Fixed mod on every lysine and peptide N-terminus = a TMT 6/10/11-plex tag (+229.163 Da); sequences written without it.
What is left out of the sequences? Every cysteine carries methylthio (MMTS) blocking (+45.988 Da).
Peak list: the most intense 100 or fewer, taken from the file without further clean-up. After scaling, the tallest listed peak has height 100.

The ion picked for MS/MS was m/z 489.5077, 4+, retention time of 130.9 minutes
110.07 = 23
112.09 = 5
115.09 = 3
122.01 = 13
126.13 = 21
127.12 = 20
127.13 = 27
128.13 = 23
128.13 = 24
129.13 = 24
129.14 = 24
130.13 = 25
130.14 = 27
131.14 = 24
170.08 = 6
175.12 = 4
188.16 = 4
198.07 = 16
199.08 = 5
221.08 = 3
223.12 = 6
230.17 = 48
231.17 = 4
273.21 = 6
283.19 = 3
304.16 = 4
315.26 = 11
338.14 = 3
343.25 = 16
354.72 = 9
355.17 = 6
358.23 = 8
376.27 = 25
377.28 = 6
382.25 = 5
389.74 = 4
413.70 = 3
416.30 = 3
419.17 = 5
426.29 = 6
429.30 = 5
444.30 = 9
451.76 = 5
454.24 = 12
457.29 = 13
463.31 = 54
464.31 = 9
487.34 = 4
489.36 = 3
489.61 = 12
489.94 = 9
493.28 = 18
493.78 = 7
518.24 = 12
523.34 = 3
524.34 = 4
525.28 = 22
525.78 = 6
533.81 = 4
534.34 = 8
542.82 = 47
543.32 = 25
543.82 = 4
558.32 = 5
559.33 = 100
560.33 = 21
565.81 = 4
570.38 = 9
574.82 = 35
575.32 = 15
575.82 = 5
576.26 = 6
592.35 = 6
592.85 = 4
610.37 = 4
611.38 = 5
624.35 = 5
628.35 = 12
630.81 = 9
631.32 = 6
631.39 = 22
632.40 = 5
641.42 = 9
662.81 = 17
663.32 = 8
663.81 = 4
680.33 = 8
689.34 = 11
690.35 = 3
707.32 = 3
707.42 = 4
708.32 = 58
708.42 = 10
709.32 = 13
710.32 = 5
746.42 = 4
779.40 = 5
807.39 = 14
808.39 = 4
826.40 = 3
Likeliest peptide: LTDCVVM[Oxidation]RDPASK - firm, 99%
PTMs: oxidation on M7 | Theoretical neutral mass: 1954.0092 Da | Precursor error: -3.8 ppm | Bonds covered: 12 of 12 | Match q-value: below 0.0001 | Precursor neutral mass: 1954.002 Da
Annotation: 112.09 (imm. R-NH3) | 126.13 (tag reporter) | 127.12 (tag reporter) | 127.13 (tag reporter) | 128.13 (tag reporter) | 128.13 (tag reporter) | 129.13 (tag reporter) | 129.14 (tag reporter) | 130.13 (tag reporter) | 130.14 (tag reporter) | 131.14 (tag reporter) | 230.17 (intact tag) | 231.17 (intact tag isotope) | 315.26 (a1) | 343.25 (b1) | 376.27 (y1) | 377.28 (y1 isotope) | 416.30 (a2) | 419.17 (int. M[Oxidation]RD) | 426.29 (b2-H2O) | 444.30 (b2) | 451.76 (y6++) | 463.31 (y2) | 464.31 (y2 isotope) | 493.28 (y7-CH4SO++) | 493.78 (y7-CH4SO++ isotope) | 518.24 (int. VM[Oxidation]RD) | 525.28 (y7++) | 525.78 (y7++ isotope) | 534.34 (y3) | 542.82 (y8-CH4SO++) | 543.32 (y8-CH4SO++ isotope) | 543.82 (y8-CH4SO++ 2nd isotope) | 559.33 (b3) | 560.33 (b3 isotope) | 565.81 (y8-H2O++) | 574.82 (y8++) | 575.32 (y8++ isotope) | 575.82 (y8++ 2nd isotope) | 592.35 (y9-CH4SO++) | 592.85 (y9-CH4SO++ isotope) | 624.35 (y9++) | 631.39 (y4) | 632.40 (y4 isotope) | 662.81 (b9++) | 663.32 (b9++ isotope) | 663.81 (b9++ 2nd isotope) | 680.33 (a4) | 708.32 (b4) | 709.32 (b4 isotope) | 746.42 (y5) | 779.40 (a5) | 807.39 (b5) | 808.39 (b5 isotope)

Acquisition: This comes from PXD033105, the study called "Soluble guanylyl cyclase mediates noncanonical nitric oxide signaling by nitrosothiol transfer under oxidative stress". The study covers Mus musculus and Rattus norvegicus. Digestion enzyme: trypsin. The peptides were measured on Q Exactive HF.